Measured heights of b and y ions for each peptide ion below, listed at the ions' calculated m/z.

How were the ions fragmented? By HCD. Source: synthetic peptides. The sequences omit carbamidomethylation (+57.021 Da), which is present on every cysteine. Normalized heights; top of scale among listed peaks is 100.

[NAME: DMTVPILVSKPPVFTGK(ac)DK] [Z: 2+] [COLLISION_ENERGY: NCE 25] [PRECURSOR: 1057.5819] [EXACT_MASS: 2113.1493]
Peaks
348.122[14] [b3]
447.191[4] [b4]
737.383[3] [y6]
770.412[11] [b7]
834.490[100] [y15²⁺]
869.480[8] [b8]
884.024[10] [y16²⁺]
934.548[5] [y17²⁺]
1000.068[4] [y18²⁺]
1030.557[61] [y9]
1084.607[5] [b10]
1158.652[9] [y10]
1245.684[25] [y11]
1344.752[15] [y12]
1457.836[3] [y13]
1667.973[27] [y15]
$$$$

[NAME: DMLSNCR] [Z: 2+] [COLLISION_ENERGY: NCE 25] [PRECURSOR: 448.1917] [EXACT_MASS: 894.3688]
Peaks
175.119[2] [y1]
247.075[49] [b2]
325.158[12] [y5²⁺]
335.150[3] [y2]
360.159[5] [b3]
390.678[1] [y6²⁺]
447.191[1] [b4]
449.193[15] [y3]
536.225[97] [y4]
649.309[100] [y5]
$$$$

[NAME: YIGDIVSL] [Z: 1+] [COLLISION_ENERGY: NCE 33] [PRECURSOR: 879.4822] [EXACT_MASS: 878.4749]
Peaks
219.134[7] [y2]
277.155[40] [b2]
318.202[5] [y3]
334.176[8] [b3]
449.203[100] [b4]
562.287[20] [b5]
661.356[5] [b6]
716.419[3] [y7]
748.388[3] [b7]
$$$$

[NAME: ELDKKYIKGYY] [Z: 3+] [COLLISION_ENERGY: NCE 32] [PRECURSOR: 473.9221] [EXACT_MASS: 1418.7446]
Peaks
182.081[100] [y1]
243.134[2] [b2]
345.145[6] [y2]
358.161[1] [b3]
403.708[2] [y6²⁺]
467.755[4] [y7²⁺]
509.800[2] [b8²⁺]
530.261[18] [y4]
531.803[20] [y8²⁺]
538.311[3] [b9²⁺]
589.316[17] [y9²⁺]
614.351[2] [b5]
619.843[13] [b10²⁺]
643.345[13] [y5]
645.858[7] [y10²⁺]
777.414[1] [b6]
806.408[7] [y6]
934.503[4] [y7]
$$$$

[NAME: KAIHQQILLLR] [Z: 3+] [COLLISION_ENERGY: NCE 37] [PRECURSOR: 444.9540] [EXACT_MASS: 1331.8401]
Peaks
175.119[60] [y1]
200.139[3] [b2]
225.645[15] [b4²⁺]
288.203[23] [y2]
289.674[22] [b5²⁺]
313.223[3] [b3]
353.703[9] [b6²⁺]
401.287[54] [y3]
410.245[2] [b7²⁺]
450.282[20] [b4]
510.819[22] [y8²⁺]
514.371[100] [y4]
602.880[2] [y10²⁺]
627.455[51] [y5]
706.399[7] [b6]
755.514[40] [y6]
819.484[2] [b7]
883.572[38] [y7]
1020.631[7] [y8]
$$$$

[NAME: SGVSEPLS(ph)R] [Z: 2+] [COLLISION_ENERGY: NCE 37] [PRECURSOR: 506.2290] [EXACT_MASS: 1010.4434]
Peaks
145.061[8] [b2]
175.119[12] [y1]
244.129[7] [b3]
276.631[3] [y4²⁺]
331.161[3] [b4]
552.254[6] [y4]
670.341[100] [b7]
768.329[4] [y6]
$$$$

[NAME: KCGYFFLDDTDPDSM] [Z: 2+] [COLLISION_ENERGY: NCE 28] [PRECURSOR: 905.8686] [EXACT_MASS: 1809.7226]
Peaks
150.058[8] [y1]
237.090[23] [y2]
289.133[4] [b2]
346.154[1] [b3]
352.117[4] [y3]
449.170[100] [y4]
509.218[11] [b4]
564.197[12] [y5]
573.750[1] [b9²⁺]
624.274[2] [b10²⁺]
656.286[18] [b5]
665.245[2] [y6]
681.787[4] [b11²⁺]
780.272[2] [y7]
787.827[2] [b13²⁺]
803.354[19] [b6]
831.343[6] [b14²⁺]
895.299[3] [y8]
916.439[25] [b7]
1008.383[4] [y9]
1031.466[13] [b8]
1146.492[7] [b9]
1155.451[2] [y10]
1247.540[6] [b10]
1362.567[39] [b11]
$$$$

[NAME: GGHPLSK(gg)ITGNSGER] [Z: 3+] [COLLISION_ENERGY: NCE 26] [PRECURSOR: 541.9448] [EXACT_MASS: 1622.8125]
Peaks
115.050[2] [b2]
175.119[3] [y1]
252.109[39] [b3]
360.667[11] [y7²⁺]
361.183[7] [y3]
396.212[11] [b7²⁺]
417.209[4] [y8²⁺]
448.215[13] [y4]
452.754[29] [b8²⁺]
462.246[7] [b5]
503.277[21] [b9²⁺]
531.788[5] [b10²⁺]
538.278[5] [y9²⁺]
549.278[6] [b6]
562.258[16] [y5]
581.794[5] [y10²⁺]
588.810[3] [b11²⁺]
619.279[60] [y6]
632.326[3] [b12²⁺]
638.336[3] [y11²⁺]
686.863[71] [y12²⁺]
720.327[100] [y7]
725.358[2] [b14²⁺]
791.416[15] [b7]
833.411[18] [y8]
904.500[8] [b8]
$$$$

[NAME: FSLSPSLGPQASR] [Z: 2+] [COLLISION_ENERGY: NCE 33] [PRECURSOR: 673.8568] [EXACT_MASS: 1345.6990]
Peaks
175.119[3] [y1]
235.108[23] [b2]
262.151[3] [y2]
308.164[1] [y6²⁺]
333.188[9] [y3]
348.192[4] [b3]
408.222[1] [y8²⁺]
435.224[10] [b4]
456.749[35] [y9²⁺]
500.265[7] [y10²⁺]
558.299[14] [y5]
615.321[39] [y6]
728.405[13] [y7]
732.393[5] [b7]
815.437[15] [y8]
912.490[100] [y9]
999.522[29] [y10]
1014.525[1] [b10]
1112.606[6] [y11]
1199.638[2] [y12]
$$$$